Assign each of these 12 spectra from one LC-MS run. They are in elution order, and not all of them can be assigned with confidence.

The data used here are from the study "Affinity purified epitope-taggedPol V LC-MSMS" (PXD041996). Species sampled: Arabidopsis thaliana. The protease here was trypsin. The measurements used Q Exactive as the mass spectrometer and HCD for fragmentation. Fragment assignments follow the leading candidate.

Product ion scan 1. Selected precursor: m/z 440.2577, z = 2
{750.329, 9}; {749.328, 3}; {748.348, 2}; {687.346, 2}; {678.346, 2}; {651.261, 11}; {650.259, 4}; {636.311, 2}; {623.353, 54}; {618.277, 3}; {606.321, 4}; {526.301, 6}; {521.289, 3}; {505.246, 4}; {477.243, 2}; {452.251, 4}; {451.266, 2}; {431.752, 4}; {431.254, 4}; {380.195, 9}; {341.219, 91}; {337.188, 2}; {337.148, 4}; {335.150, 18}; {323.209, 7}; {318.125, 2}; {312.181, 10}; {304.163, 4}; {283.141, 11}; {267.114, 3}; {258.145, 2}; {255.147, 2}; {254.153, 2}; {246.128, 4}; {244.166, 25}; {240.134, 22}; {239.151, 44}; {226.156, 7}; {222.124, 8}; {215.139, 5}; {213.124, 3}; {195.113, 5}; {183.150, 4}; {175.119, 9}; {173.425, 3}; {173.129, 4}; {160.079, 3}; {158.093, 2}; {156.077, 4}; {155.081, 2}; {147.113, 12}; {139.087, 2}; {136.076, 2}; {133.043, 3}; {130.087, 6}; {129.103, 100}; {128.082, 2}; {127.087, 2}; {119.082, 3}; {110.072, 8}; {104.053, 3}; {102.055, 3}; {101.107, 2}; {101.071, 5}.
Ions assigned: none made
Peptide candidates: unassigned

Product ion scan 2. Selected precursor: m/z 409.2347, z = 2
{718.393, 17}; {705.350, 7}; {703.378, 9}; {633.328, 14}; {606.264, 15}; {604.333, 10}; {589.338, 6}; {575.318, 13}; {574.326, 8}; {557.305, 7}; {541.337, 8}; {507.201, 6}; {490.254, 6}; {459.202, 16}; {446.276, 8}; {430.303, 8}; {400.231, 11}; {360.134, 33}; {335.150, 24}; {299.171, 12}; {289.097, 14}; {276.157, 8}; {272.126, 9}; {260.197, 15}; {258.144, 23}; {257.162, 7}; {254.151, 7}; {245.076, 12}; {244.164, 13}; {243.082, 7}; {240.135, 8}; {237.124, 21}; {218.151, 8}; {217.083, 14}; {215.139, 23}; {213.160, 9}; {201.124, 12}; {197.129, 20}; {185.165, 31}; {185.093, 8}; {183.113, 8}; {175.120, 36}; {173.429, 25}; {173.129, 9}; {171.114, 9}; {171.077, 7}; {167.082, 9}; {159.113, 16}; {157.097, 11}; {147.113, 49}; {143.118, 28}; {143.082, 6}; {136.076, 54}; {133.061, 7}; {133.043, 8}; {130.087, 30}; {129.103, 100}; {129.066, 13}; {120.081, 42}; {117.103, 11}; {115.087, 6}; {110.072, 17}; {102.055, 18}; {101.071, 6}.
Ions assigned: 101.071 -> immonium Q | 129.103 -> y1-H2O | 130.087 -> y1-NH3 | 133.043 -> immonium C(cam) | 147.113 -> y1 | 260.197 -> y2 | 400.231 -> parent-H2O++ | 430.303 -> y4 | 459.202 -> b4 | 541.337 -> y5-NH3 | 718.393 -> y6
Peptide candidates:
  VC(cam)QAVLK | 85%
  something unlisted | 15%

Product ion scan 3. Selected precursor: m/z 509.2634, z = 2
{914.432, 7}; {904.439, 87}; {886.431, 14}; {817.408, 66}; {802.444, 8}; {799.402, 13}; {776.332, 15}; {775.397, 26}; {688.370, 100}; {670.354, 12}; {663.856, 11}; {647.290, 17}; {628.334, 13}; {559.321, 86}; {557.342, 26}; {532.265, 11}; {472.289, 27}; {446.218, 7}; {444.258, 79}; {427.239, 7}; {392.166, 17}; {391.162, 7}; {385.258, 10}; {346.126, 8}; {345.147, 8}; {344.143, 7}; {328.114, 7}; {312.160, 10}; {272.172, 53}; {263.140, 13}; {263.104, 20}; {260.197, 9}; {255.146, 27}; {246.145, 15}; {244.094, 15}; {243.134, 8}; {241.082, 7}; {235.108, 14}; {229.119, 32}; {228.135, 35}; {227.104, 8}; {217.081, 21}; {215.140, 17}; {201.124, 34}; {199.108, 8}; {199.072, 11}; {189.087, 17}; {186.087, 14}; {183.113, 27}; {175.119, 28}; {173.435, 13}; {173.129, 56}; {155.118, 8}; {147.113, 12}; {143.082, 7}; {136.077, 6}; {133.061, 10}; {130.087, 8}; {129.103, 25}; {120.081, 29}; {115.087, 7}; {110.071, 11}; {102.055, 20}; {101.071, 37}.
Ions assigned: 102.055 -> immonium E | 173.129 -> a2 | 175.119 -> y1 | 183.113 -> b2-H2O | 189.087 -> SE-CO internal | 199.072 -> SE-H2O internal | 201.124 -> b2 | 217.081 -> SE internal | 228.135 -> y4-NH3++ | 255.146 -> y2-NH3 | 272.172 -> y2 | 312.160 -> b3-H2O | 328.114 -> SEE-H2O internal | 346.126 -> SEE internal | 385.258 -> y3 | 472.289 -> y4 | 559.321 -> y5 | 670.354 -> y6-H2O | 688.370 -> y6 | 799.402 -> y7-H2O | 817.408 -> y7 | 886.431 -> y8-H2O | 904.439 -> y8
Peptide candidates:
  LSEESSIPR | 99%

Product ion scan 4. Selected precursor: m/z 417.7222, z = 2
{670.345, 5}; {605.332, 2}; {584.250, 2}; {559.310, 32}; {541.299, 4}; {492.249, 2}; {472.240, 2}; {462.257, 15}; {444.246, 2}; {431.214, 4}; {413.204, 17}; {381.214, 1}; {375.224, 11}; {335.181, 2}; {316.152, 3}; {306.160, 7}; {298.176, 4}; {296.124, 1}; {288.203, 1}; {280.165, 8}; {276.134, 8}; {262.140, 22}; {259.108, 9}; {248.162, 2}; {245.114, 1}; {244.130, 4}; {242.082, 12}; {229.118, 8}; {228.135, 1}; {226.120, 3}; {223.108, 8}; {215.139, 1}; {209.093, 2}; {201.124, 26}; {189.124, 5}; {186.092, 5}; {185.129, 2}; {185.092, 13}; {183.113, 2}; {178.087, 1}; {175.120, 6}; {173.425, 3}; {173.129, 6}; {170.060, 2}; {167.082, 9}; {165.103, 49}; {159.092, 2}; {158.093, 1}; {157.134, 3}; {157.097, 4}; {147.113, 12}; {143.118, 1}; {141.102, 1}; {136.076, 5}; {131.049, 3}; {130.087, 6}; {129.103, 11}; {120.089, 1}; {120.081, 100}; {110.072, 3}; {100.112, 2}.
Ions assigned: 120.081 -> immonium F | 129.103 -> y1-H2O | 130.087 -> y1-NH3 | 147.113 -> y1 | 157.097 -> PS-CO internal | 167.082 -> PS-H2O internal | 173.129 -> SL-CO internal | 183.113 -> SL-H2O internal | 185.092 -> PS internal | 201.124 -> SL internal | 226.120 -> QP internal | 229.118 -> LD internal | 244.130 -> y2-H2O | 245.114 -> y2-NH3 | 259.108 -> b2-NH3 | 262.140 -> y2 | 276.134 -> b2 | 280.165 -> PSL-H2O internal | 298.176 -> PSL internal | 316.152 -> SLD internal | 335.181 -> y6-H2O++ | 375.224 -> y3 | 413.204 -> PSLD internal | 444.246 -> y4-H2O | 462.257 -> y4 | 541.299 -> y5-H2O | 559.310 -> y5 | 670.345 -> y6-NH3
Peptide candidates:
  FQPSLDK | 90%

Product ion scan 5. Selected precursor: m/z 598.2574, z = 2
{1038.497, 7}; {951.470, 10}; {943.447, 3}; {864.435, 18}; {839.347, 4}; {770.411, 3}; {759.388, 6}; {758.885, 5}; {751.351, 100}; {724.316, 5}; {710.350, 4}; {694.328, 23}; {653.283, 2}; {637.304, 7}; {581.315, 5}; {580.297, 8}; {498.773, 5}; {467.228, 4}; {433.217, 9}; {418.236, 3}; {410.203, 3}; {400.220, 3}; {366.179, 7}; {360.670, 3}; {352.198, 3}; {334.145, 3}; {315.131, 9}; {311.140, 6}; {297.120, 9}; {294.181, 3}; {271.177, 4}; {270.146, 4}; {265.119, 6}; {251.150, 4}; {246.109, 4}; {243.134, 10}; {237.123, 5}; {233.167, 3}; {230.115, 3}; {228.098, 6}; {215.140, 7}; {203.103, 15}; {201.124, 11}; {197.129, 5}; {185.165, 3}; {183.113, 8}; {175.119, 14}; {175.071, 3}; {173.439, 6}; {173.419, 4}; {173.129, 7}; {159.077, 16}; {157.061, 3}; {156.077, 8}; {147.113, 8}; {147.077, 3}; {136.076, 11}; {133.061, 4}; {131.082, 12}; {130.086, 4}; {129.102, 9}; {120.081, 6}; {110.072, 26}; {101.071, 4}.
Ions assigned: 101.071 -> immonium Q | 120.081 -> immonium F | 129.102 -> y1-H2O | 130.086 -> y1-NH3 | 147.113 -> y1 | 201.124 -> a2 | 294.181 -> y2 | 653.283 -> y5 | 724.316 -> y6 | 839.347 -> y7
Peptide candidates:
  EVQDADDEFK | 70%
  something unlisted | 30%

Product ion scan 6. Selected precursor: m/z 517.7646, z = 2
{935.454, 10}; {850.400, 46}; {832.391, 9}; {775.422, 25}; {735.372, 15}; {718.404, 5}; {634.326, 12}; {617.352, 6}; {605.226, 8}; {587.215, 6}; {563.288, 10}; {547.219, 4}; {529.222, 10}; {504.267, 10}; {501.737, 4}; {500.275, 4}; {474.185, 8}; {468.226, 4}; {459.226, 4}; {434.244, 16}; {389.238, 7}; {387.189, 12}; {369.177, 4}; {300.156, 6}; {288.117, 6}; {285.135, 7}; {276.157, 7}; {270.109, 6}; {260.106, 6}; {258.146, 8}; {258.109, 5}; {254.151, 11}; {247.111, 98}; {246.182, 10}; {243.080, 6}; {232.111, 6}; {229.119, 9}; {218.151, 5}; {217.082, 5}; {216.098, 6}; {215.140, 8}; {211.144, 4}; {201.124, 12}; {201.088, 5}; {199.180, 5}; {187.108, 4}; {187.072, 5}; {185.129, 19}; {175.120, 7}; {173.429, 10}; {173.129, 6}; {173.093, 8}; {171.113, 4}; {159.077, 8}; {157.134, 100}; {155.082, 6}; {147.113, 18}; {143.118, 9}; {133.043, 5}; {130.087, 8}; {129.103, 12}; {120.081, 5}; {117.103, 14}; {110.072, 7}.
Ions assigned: 129.103 -> y1-H2O | 130.087 -> y1-NH3 | 147.113 -> y1 | 157.134 -> a2 | 185.129 -> b2 | 246.182 -> y2 | 258.109 -> AEG internal | 270.109 -> DTA-H2O internal | 288.117 -> DTA internal | 300.156 -> b3 | 434.244 -> y4 | 563.288 -> y5 | 634.326 -> y6 | 735.372 -> y7 | 832.391 -> y8-H2O | 850.400 -> y8
Peptide candidates:
  AIDTAEGMVK | 98%

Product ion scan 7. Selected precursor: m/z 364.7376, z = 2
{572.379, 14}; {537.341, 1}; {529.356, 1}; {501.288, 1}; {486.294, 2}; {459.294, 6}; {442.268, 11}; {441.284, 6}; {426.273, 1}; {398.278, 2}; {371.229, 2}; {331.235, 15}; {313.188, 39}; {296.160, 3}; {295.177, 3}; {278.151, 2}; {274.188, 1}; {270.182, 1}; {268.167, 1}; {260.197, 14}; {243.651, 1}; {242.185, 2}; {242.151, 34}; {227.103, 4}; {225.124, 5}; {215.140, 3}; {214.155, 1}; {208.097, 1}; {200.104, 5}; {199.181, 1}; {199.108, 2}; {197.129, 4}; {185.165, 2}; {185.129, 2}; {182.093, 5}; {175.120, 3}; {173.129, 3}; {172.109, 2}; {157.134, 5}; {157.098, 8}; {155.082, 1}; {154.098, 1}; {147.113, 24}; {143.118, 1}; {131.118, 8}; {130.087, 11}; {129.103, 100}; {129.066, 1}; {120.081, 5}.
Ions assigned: 129.103 -> a2 | 130.087 -> y1-NH3 | 147.113 -> y1 | 157.098 -> b2 | 157.134 -> AI-CO internal | 172.109 -> QA-CO internal | 185.129 -> AI internal | 200.104 -> QA internal | 214.155 -> LQ-CO internal | 242.151 -> LQ internal | 242.185 -> a3 | 260.197 -> y2 | 270.182 -> b3 | 313.188 -> LQA internal | 331.235 -> y3 | 426.273 -> LQAI internal | 441.284 -> y4-H2O | 442.268 -> y4-NH3 | 459.294 -> y4 | 572.379 -> y5
Peptide candidates:
  GVLQAIK | 85%
  something unlisted | 15%

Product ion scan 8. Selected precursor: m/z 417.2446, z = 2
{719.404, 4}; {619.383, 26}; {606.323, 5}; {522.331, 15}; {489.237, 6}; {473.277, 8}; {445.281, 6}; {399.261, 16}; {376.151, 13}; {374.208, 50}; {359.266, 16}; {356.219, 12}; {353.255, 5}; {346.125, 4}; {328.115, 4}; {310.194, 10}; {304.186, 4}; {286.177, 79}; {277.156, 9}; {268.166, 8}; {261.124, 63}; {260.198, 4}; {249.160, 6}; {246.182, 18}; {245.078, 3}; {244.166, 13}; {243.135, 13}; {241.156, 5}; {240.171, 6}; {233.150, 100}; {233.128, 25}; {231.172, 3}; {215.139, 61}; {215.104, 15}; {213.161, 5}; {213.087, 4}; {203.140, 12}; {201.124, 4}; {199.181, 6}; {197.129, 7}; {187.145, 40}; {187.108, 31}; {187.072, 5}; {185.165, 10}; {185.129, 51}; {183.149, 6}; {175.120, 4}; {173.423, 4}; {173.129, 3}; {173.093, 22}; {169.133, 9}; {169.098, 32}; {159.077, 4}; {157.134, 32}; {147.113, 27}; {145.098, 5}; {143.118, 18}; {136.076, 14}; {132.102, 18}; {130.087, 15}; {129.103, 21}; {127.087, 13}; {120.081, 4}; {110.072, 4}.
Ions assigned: 129.103 -> y1-H2O | 130.087 -> y1-NH3 | 136.076 -> immonium Y | 147.113 -> y1 | 187.108 -> a2 | 215.104 -> b2 | 246.182 -> y2 | 310.194 -> y5++ | 359.266 -> y3 | 522.331 -> y4 | 619.383 -> y5
Peptide candidates:
  VDPYLVK | 85%
  something unlisted | 15%

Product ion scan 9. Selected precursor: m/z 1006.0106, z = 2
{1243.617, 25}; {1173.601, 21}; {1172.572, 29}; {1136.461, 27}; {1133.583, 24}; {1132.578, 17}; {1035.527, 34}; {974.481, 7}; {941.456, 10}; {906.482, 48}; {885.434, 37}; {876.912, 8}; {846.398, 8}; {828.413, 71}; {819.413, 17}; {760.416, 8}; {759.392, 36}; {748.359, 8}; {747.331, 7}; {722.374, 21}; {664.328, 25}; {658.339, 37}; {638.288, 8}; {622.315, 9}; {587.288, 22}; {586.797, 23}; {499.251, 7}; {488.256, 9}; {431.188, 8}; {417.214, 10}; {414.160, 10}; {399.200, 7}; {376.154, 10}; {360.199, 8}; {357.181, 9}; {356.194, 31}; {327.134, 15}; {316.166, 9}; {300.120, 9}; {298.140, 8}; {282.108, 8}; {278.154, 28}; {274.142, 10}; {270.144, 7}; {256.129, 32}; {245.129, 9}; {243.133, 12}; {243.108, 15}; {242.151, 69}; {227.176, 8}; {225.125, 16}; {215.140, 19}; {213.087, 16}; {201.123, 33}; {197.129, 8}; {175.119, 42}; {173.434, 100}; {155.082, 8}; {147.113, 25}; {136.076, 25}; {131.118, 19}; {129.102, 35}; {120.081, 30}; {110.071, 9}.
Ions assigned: 110.071 -> immonium H | 120.081 -> immonium F | 175.119 -> y1 | 201.123 -> SI internal | 213.087 -> PD internal | 225.125 -> b2-NH3 | 242.151 -> b2 | 243.108 -> QN internal | 282.108 -> PDS-H2O internal | 300.120 -> PDS internal | 327.134 -> NPD internal | 356.194 -> b3 | 360.199 -> y3 | 414.160 -> NPDS internal | 488.256 -> y4 | 586.797 -> y10++ | 622.315 -> y11++ | 722.374 -> y13++ | 819.413 -> y15-H2O++ | 828.413 -> y15++ | 876.912 -> y16-NH3++ | 885.434 -> y16++ | 906.482 -> y8 | 1035.527 -> y9 | 1172.572 -> y10 | 1243.617 -> y11
Peptide candidates:
  IQNPDSIAHEFTGLQANR | 95%

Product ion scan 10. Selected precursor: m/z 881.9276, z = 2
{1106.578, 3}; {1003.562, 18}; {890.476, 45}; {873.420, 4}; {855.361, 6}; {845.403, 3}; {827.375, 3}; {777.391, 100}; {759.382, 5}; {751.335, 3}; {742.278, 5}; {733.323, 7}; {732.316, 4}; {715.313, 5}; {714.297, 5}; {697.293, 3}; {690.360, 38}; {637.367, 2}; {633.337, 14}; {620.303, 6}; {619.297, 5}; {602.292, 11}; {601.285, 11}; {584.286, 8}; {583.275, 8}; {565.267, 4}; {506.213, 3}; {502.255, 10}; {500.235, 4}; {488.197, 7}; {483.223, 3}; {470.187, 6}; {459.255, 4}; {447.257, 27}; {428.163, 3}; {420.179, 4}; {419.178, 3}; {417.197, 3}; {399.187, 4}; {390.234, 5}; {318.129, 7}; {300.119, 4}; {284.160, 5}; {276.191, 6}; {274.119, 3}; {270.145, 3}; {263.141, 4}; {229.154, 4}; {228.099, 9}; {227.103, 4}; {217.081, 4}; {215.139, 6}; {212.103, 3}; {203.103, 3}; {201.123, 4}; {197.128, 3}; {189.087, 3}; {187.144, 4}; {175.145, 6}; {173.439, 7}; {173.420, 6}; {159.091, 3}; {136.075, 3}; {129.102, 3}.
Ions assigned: none made
Peptide candidates: no reliable match

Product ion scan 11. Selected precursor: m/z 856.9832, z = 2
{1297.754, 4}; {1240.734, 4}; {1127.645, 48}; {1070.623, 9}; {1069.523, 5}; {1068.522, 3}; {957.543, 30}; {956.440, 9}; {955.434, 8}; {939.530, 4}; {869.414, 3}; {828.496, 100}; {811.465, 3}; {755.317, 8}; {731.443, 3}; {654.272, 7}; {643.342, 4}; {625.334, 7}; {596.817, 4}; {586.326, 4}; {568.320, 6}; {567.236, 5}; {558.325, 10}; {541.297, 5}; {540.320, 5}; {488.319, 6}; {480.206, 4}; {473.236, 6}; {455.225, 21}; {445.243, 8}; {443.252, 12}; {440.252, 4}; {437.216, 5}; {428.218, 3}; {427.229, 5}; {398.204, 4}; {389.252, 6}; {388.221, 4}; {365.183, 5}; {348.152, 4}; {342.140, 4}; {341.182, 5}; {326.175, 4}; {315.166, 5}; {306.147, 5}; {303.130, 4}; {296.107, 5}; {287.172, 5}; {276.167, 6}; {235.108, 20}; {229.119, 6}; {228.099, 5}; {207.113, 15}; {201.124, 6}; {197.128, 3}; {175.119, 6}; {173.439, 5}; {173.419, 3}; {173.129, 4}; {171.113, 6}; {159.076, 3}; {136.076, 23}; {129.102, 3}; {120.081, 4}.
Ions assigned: none made
Peptide candidates: none found

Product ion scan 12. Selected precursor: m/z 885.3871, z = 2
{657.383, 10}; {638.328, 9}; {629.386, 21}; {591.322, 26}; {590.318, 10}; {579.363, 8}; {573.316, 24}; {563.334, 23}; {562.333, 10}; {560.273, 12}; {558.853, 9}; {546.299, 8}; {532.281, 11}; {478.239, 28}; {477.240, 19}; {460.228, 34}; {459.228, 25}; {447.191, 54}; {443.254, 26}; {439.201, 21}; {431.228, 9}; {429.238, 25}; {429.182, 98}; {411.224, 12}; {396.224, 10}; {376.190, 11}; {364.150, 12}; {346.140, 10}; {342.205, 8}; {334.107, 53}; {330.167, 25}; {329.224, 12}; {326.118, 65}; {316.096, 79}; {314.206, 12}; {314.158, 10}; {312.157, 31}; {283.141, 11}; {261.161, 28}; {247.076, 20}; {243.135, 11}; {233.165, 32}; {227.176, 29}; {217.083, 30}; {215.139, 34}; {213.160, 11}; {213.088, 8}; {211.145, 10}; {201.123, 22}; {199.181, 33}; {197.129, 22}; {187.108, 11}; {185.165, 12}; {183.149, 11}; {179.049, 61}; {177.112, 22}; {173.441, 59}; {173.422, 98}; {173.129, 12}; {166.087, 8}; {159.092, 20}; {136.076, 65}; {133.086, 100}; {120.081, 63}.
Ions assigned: none made
Peptide candidates: no peptide assigned